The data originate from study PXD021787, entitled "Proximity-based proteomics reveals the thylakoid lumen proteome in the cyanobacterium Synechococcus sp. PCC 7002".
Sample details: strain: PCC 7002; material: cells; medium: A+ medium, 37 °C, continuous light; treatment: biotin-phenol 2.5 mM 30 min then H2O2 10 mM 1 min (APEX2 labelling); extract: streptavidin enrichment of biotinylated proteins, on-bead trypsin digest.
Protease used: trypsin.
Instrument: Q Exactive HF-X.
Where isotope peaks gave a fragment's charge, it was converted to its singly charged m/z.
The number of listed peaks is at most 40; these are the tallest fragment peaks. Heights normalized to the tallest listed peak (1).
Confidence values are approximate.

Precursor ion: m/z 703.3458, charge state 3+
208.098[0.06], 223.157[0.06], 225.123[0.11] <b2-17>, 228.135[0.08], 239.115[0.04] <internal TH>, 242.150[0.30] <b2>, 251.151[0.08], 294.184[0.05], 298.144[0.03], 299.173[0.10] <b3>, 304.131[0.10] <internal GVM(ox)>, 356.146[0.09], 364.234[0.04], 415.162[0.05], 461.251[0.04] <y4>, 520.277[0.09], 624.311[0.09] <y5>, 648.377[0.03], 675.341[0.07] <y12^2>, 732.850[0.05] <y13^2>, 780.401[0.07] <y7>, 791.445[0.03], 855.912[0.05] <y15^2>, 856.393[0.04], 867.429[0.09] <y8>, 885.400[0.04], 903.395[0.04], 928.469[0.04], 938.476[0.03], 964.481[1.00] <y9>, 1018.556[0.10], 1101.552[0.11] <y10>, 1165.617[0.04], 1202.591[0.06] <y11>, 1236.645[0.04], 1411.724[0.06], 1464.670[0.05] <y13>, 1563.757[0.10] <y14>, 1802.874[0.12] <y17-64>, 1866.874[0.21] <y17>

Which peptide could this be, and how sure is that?
IQGVM(ox)VDFTHPSGVYANTR
Confidence: secure

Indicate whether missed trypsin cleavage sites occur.
Zero.

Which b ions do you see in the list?
b2 and b3.

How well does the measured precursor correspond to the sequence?
The mass error is 0.0 ppm, as the calculated m/z is 703.3458.